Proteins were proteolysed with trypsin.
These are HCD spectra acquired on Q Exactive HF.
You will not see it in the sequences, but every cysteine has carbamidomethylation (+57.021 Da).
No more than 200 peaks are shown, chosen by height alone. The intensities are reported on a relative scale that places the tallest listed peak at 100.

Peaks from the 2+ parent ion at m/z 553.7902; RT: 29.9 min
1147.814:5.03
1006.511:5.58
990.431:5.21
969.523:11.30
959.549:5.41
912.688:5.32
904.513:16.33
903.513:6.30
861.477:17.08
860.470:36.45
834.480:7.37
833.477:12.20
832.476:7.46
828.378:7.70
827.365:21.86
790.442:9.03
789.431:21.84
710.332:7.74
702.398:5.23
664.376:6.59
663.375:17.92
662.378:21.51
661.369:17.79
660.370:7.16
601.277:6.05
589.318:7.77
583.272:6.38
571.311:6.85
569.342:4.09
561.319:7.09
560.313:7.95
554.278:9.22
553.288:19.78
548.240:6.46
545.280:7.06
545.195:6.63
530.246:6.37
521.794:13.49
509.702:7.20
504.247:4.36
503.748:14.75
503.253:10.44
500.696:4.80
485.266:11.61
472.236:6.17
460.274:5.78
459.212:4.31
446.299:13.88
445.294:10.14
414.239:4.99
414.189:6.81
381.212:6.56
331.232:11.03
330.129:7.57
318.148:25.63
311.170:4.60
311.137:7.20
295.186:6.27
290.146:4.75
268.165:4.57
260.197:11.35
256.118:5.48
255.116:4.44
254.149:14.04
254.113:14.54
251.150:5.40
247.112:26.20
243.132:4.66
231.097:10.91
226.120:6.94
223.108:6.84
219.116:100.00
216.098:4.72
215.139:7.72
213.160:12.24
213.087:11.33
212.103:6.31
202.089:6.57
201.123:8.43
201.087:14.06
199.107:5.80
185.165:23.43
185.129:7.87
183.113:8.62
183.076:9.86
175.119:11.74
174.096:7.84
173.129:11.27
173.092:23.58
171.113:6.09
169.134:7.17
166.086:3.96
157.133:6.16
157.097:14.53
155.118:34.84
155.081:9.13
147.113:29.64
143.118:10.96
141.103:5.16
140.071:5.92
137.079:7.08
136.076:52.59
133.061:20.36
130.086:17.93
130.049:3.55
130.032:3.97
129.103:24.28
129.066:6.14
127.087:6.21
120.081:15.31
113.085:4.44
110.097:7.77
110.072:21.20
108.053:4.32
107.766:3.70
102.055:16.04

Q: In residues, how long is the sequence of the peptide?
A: It contains 10 residues.

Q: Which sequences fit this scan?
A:
* M[+15.9949]VASIEEAIK (almost certain, 99%)

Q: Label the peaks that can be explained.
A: {"219.116": "a(2)", "860.470": "y(8)", "147.113": "y(1)", "247.112": "b(2)", "318.148": "b(3)", "129.103": "y(1)-H2O", "789.431": "y(7)", "130.086": "y(1)-NH3", "861.477": "y(8) isotope", "102.055": "E immonium", "254.149": "b(3)-CH4SO", "521.794": "precursor-CH4SO(2+)", "260.197": "y(2)", "331.232": "y(3)", "790.442": "y(7) isotope", "183.113": "b(2)-CH4SO", "589.318": "y(5)", "330.129": "int. EEA", "545.280": "precursor-NH3(2+)", "571.311": "y(5)-H2O", "460.274": "y(4)", "959.549": "y(9)", "702.398": "y(6)"}

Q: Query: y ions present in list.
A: y1, y2, y3, y4, y5, y6, y7, y8 and y9.